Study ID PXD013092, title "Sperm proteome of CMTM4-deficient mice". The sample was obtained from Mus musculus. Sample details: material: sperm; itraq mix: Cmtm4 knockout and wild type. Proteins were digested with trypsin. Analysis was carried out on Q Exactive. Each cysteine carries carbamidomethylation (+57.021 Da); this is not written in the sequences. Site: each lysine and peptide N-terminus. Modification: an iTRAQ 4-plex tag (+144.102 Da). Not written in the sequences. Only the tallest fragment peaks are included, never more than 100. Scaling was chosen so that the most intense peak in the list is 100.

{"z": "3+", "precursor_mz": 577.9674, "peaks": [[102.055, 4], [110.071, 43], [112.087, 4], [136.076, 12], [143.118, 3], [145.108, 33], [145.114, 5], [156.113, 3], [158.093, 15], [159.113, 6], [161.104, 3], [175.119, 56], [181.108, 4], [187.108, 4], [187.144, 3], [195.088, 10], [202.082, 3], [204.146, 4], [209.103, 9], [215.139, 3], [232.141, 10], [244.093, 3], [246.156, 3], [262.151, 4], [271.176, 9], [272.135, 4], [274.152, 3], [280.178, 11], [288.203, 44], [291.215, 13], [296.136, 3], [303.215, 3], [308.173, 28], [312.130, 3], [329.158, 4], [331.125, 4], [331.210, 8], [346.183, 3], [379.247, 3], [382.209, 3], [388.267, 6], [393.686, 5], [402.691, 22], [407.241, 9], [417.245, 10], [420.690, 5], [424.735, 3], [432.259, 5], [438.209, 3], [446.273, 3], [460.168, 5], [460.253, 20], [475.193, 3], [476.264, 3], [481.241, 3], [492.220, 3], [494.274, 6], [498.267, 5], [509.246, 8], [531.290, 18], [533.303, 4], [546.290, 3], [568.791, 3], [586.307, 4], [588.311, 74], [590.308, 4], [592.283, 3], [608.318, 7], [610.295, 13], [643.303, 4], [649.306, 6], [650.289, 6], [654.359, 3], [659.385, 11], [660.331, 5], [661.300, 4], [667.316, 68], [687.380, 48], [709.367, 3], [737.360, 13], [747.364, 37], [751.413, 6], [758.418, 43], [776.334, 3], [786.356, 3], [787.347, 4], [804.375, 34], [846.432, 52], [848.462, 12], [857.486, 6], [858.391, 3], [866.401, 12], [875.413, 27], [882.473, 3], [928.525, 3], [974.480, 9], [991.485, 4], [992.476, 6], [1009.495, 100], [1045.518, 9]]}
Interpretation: SVEAGVAVAHGTYGNR
Certainty: very strong
Alternatives: none
Mods: only the fixed ones | Elemental formula: C71[13C]3H118N23[15N]O24 | Monoisotopic mass: 1730.8822 Da | Precursor mass error: -1.0 ppm | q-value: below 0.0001 | Protein match: D-aminoacyl-tRNA deacylase 2 (Dtd2, Q8BHA3) | Position in protein: 136-151 | Species: Mus musculus | Order taken from the database: G14-N15
Peak identities: 102.055 (imm(E)), 110.071 (imm(H)), 112.087 (imm(R-NH3)), 136.076 (imm(Y)), 145.108 (whole tag), 158.093 (y1-NH3), 175.119 (y1), 181.108 (internal-AH-CO), 195.088 (internal-HG), 204.146 (a1), 209.103 (internal-AH), 232.141 (b1), 272.135 (y2-NH3), 296.136 (internal-HGT), 303.215 (a2), 308.173 (internal-VAH), 329.158 (y3-NH3), 331.210 (b2), 346.183 (y3), 393.686 (y7-H2O++), 402.691 (y7++), 432.259 (a3), 438.209 (y8++), 460.253 (b3), 492.220 (y4-NH3), 509.246 (y4), 531.290 (b4), 588.311 (b5), 592.283 (y5-H2O), 610.295 (y5), 649.306 (y6-H2O), 650.289 (y6-NH3), 659.385 (a6), 667.316 (y6), 687.380 (b6), 758.418 (b7), 787.347 (y7-NH3), 804.375 (y7), 857.486 (b8), 858.391 (y8-NH3), 875.413 (y8), 928.525 (b9), 974.480 (y9), 1045.518 (y10)